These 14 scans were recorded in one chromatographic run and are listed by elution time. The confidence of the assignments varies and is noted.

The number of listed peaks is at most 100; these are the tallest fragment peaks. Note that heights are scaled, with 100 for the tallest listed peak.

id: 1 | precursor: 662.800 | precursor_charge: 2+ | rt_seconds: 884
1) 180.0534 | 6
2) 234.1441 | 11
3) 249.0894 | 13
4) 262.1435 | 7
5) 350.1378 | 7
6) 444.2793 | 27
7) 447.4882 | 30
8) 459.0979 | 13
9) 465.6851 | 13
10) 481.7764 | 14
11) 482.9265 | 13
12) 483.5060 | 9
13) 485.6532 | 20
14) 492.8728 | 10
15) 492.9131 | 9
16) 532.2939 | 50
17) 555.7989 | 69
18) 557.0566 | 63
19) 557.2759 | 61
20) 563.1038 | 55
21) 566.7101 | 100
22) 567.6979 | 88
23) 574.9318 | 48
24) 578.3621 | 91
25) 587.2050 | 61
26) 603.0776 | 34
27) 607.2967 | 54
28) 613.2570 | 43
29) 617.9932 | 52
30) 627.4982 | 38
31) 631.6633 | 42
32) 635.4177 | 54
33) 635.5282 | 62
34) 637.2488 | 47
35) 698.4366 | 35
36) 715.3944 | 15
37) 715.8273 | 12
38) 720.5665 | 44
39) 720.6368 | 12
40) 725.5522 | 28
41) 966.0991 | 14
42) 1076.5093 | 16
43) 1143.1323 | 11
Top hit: TM[Oxidation]TEESGEPISK
Probability correct: 55%
Peak identities: 234.1441 [y2+], 249.0894 [b2+], 350.1378 [b3+], 444.2793 [y4+], 1076.5093 [y10+]

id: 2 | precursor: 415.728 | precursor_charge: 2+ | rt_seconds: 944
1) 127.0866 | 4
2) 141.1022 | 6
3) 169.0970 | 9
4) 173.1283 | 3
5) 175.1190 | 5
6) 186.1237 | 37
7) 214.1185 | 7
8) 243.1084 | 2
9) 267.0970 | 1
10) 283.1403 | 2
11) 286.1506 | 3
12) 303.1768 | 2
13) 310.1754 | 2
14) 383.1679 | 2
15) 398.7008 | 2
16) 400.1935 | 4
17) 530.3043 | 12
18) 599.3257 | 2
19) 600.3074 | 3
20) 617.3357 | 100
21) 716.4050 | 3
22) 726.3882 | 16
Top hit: NVSLNQR
Probability correct: 95%
Peak identities: 175.1190 [y1+], 186.1237 [a2+], 214.1185 [b2+], 243.1084 [internal NQ], 283.1403 [b3-H2O+], 286.1506 [y2-NH3+], 303.1768 [y2+], 400.1935 [y3-NH3+], 530.3043 [y4+], 599.3257 [y5-H2O+], 600.3074 [y5-NH3+], 617.3357 [y5+], 716.4050 [y6+]

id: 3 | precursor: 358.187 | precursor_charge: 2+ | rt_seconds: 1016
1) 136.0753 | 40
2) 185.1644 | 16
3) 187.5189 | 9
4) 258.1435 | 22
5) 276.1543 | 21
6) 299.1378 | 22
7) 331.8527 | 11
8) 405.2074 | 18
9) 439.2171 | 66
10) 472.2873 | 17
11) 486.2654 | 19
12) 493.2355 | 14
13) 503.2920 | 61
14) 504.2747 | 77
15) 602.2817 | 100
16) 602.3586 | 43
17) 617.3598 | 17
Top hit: none found

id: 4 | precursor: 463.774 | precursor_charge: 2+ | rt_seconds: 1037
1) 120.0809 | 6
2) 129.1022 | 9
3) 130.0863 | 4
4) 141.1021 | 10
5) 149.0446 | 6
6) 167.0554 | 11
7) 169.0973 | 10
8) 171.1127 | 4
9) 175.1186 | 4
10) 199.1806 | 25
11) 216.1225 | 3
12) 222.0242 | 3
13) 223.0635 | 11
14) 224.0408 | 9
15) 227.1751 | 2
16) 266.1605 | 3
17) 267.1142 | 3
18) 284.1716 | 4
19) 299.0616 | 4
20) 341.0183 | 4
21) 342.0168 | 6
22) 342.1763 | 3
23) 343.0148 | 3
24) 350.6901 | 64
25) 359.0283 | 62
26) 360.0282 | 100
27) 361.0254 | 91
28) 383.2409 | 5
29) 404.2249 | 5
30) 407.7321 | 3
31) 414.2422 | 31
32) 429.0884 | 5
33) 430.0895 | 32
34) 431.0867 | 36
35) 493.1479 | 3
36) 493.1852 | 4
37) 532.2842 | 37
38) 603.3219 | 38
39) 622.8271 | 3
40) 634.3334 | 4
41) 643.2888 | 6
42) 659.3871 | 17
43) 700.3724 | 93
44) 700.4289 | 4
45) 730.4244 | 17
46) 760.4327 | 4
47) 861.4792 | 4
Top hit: LLPAQQTR
Probability correct: 85%
Peak identities: 175.1186 [y1+], 199.1806 [a2+], 227.1751 [b2+], 342.1763 [y6-NH3++], 350.6901 [y6++], 404.2249 [y3+], 532.2842 [y4+], 603.3219 [y5+], 700.3724 [y6+]

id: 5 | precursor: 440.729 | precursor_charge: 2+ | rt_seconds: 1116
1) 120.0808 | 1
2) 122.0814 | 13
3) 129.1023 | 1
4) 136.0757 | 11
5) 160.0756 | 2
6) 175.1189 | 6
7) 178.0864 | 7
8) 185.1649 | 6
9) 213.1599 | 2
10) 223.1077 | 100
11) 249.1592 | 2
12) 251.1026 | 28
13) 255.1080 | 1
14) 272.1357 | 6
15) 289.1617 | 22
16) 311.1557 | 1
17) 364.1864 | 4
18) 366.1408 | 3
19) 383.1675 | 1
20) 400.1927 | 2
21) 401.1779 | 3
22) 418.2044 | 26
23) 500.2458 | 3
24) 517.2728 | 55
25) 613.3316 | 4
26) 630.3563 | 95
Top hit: SYLVENR
Probability correct: 90%
Peak identities: 136.0757 [immonium Y], 175.1189 [y1+], 185.1649 [internal LV-CO], 213.1599 [internal LV], 223.1077 [a2+], 251.1026 [b2+], 272.1357 [y2-NH3+], 289.1617 [y2+], 364.1864 [b3+], 400.1927 [y3-H2O+], 401.1779 [y3-NH3+], 418.2044 [y3+], 500.2458 [y4-NH3+], 517.2728 [y4+], 613.3316 [y5-NH3+], 630.3563 [y5+]

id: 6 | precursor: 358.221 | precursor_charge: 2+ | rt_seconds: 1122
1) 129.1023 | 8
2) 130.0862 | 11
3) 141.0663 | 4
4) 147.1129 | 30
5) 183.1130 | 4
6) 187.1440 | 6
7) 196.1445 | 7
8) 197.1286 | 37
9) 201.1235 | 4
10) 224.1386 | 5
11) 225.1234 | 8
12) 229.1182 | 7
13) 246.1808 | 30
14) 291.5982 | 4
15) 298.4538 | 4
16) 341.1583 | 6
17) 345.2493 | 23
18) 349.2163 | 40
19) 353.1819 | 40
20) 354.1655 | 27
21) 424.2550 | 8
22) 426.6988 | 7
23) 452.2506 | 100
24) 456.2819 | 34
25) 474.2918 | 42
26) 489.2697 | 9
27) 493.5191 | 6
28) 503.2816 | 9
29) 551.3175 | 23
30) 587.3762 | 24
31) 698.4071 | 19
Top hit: unidentified

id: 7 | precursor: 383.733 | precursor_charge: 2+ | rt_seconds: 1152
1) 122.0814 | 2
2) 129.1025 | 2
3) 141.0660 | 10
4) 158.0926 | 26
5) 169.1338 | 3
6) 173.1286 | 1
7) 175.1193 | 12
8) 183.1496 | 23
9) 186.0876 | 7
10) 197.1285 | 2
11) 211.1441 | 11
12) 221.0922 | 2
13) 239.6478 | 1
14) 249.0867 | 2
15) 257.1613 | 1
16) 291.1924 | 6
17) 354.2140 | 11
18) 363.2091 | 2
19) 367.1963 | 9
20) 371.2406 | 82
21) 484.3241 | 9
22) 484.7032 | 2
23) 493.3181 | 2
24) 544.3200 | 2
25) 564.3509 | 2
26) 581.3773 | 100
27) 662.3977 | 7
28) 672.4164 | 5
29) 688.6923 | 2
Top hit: NAPIPVR
Probability correct: 85%
Peak identities: 158.0926 [a2+], 169.1338 [internal PV-CO], 175.1193 [y1+], 183.1496 [internal PI-CO], 186.0876 [b2+], 197.1285 [internal PV], 211.1441 [internal PI], 257.1613 [y2-NH3+], 291.1924 [y5++], 354.2140 [y3-NH3+], 371.2406 [y3+], 484.3241 [y4+], 564.3509 [y5-NH3+], 581.3773 [y5+]

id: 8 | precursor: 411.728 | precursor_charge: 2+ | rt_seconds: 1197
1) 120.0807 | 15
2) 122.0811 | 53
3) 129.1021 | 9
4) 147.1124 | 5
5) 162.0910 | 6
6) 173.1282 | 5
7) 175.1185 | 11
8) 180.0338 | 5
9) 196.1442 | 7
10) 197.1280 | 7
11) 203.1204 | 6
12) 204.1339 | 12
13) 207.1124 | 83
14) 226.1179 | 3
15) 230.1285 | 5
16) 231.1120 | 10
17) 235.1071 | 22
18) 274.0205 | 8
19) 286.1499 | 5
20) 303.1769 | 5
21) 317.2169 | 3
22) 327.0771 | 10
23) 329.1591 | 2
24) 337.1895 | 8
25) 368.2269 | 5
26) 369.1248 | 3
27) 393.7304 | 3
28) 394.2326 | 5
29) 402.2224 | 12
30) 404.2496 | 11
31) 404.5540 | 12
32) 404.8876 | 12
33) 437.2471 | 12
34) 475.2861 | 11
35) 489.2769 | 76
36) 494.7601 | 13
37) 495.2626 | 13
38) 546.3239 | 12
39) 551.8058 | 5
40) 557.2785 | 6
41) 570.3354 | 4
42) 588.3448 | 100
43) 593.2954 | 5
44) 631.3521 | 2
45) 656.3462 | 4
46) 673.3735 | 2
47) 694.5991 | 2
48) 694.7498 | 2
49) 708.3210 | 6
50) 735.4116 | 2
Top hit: SFVSVQR
Probability correct: 90%
Peak identities: 120.0807 [immonium F], 175.1185 [y1+], 207.1124 [a2+], 235.1071 [b2+], 286.1499 [y2-NH3+], 303.1769 [y2+], 489.2769 [y4+], 570.3354 [y5-H2O+], 588.3448 [y5+], 735.4116 [y6+]

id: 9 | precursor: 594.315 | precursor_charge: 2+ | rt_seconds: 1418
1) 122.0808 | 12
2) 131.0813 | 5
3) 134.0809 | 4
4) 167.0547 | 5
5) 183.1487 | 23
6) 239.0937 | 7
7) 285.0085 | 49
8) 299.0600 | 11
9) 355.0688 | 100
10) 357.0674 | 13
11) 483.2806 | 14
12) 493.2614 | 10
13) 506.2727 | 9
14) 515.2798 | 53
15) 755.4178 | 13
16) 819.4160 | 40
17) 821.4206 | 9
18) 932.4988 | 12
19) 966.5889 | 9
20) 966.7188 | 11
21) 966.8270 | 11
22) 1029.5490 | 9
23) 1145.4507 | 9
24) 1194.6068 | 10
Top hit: SAPLFQM[Oxidation]IHK
Probability correct: 75%
Peak identities: 131.0813 [a2+], 483.2806 [y8-CH4SO++], 515.2798 [y8++], 755.4178 [y6-CH4SO+], 819.4160 [y6+], 932.4988 [y7+], 1029.5490 [y8+]

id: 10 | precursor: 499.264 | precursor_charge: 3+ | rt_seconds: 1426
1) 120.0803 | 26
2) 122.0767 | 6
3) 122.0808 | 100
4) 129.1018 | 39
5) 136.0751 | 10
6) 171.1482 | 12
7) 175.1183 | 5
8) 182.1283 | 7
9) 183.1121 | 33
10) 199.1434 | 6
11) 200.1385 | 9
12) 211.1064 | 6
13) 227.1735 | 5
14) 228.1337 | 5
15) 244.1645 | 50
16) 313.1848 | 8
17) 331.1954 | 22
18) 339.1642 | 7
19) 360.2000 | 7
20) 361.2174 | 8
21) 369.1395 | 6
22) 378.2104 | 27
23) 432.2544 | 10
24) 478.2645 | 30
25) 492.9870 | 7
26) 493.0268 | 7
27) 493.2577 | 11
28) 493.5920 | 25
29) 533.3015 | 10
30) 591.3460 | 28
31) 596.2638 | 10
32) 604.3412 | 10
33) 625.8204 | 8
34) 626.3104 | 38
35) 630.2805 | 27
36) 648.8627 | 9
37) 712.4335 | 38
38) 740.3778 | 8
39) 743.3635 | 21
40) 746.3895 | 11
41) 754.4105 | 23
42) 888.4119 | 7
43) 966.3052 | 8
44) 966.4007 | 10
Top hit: QVQEEKYLFSPK
Probability correct: 99%
Peak identities: 120.0803 [immonium F], 129.1018 [y1-H2O+], 136.0751 [immonium Y], 200.1385 [a2+], 211.1064 [b2-NH3+], 228.1337 [b2+], 244.1645 [y2+], 313.1848 [y3-H2O+], 331.1954 [y3+], 339.1642 [b3-NH3+], 478.2645 [y4+], 493.2577 [precursor-H2O+++], 493.5920 [precursor-NH3+++], 591.3460 [y5+], 596.2638 [b5-H2O+], 625.8204 [y10-H2O++], 626.3104 [y10-NH3++], 754.4105 [y6+], 888.4119 [b7-NH3+]

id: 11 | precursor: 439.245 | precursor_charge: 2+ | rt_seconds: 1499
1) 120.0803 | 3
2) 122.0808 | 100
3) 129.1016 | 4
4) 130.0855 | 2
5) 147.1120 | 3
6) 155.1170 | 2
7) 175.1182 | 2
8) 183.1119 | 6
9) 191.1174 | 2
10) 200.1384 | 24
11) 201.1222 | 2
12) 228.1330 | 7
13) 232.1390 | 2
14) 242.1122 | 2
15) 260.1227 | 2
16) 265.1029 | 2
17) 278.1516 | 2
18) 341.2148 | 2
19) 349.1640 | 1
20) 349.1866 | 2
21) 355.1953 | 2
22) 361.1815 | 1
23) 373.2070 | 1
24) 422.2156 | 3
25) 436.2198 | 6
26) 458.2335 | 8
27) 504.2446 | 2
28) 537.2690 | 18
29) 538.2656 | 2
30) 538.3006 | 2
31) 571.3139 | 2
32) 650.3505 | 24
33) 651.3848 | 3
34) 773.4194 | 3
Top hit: NLITSAMK
Probability correct: 98%
Peak identities: 129.1016 [y1-H2O+], 130.0855 [y1-NH3+], 147.1120 [y1+], 200.1384 [a2+], 228.1330 [b2+], 242.1122 [internal TSA-H2O], 260.1227 [internal TSA], 278.1516 [y2+], 341.2148 [b3+], 349.1866 [y3+], 373.2070 [internal ITSA], 436.2198 [y4+], 537.2690 [y5+], 650.3505 [y6+]

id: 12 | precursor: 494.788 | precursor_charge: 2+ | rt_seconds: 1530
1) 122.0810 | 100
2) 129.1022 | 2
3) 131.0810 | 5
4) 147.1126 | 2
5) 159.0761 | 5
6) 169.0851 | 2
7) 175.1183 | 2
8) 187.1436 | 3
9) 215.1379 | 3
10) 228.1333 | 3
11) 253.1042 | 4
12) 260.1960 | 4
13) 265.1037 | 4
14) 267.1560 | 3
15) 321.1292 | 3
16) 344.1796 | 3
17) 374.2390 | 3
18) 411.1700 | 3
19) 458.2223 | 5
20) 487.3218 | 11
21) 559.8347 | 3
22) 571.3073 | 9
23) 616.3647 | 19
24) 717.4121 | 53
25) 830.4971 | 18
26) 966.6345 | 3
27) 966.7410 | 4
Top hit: SAITELNLK
Probability correct: 99%
Peak identities: 129.1022 [y1-H2O+], 131.0810 [a2+], 147.1126 [y1+], 159.0761 [b2+], 187.1436 [internal IT-CO], 215.1379 [internal IT], 228.1333 [internal LN], 260.1960 [y2+], 344.1796 [internal ITE], 374.2390 [y3+], 458.2223 [internal TELN], 487.3218 [y4+], 616.3647 [y5+], 717.4121 [y6+], 830.4971 [y7+]

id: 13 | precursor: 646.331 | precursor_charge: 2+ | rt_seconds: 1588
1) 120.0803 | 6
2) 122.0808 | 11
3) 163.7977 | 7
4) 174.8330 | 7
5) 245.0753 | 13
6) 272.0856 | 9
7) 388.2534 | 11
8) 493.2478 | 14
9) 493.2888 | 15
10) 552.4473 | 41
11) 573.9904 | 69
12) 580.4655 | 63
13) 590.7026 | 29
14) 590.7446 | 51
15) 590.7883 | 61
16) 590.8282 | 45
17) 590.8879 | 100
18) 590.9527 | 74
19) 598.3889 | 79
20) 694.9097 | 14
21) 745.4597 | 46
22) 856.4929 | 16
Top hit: SSDEQFPILQK
Probability correct: 90%
Peak identities: 120.0803 [immonium F], 272.0856 [b3-H2O+], 388.2534 [y3+], 598.3889 [y5+], 745.4597 [y6+], 856.4929 [y7-NH3+]

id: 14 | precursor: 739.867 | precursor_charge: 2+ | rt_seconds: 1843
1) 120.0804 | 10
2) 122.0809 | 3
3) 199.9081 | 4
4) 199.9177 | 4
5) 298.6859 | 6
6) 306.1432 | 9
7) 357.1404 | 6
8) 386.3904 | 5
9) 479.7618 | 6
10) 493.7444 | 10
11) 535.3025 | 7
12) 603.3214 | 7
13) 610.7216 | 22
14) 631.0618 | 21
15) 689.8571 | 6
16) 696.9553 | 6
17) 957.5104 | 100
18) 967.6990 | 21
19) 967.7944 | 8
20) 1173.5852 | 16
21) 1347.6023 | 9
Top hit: TGFSEPASVWLER
Probability correct: 85%
Peak identities: 120.0804 [immonium F], 306.1432 [b3+], 603.3214 [y4+], 957.5104 [y8+], 1173.5852 [y10+]

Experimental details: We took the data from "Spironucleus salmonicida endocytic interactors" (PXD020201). The sample originates from Spironucleus salmonicida. The study looks at the endocytic system of Giardia lamblia and related metamonads, including clathrin heavy chain (CHC) and light chain across lineages. For Spironucleus salmonicida, HA-tagged CHC interactors were identified by native (non-cross-linked) co-immunoprecipitation, with co-IPs from non-transgenic wild-type parasites as controls. For digestion, trypsin was used. MS/MS acquired on Orbitrap Fusion Lumos.